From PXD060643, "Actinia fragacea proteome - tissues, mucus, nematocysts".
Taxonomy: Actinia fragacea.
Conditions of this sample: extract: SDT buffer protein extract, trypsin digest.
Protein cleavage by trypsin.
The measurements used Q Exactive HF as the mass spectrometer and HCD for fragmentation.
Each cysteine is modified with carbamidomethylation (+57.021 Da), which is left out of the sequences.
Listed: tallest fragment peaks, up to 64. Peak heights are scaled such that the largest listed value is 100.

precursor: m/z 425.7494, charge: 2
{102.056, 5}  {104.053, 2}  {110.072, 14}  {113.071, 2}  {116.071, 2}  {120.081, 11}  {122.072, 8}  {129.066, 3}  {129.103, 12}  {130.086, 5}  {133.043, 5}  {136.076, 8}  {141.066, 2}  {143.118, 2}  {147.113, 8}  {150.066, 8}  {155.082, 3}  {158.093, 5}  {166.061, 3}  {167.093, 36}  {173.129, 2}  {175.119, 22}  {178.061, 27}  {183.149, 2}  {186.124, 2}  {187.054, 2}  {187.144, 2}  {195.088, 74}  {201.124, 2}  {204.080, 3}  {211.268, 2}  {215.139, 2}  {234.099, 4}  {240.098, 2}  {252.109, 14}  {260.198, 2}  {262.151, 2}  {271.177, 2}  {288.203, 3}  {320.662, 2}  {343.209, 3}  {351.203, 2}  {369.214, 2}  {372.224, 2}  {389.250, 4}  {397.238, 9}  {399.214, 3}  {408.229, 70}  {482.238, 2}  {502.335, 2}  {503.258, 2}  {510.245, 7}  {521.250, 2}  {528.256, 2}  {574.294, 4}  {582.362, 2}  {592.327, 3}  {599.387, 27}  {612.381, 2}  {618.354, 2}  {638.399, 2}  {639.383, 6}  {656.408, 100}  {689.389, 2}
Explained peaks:
175.119: y1 +R
288.203: y2 +L
389.250: y3 +T
502.335: y4 +L
599.387: y5 +P
656.408: y6 +G
397.238: y7(2+) +H
195.088: b2 +GH
252.109: b3 +G
158.093: y1-NH3
271.177: y2-NH3
372.224: y3-NH3
582.362: y5-NH3
638.399: y6-H2O
639.383: y6-NH3
234.099: b3-H2O
167.093: a2
155.082: GP internal
187.144: LT-CO internal
215.139: LT internal
369.214: GPLT internal
110.072: immonium H
Match: GHGPLTLR
Probability: 99%
Chemical formula: C37H63N13O10
Precursor mass error: +2.5 ppm
Explained intensity: 59%
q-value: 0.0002
Protein match: Lethal(2) giant larvae protein homolog 1-like isoform X1 (LOC116296285, A0A6P8I5D4)
Stretches of unproven order: none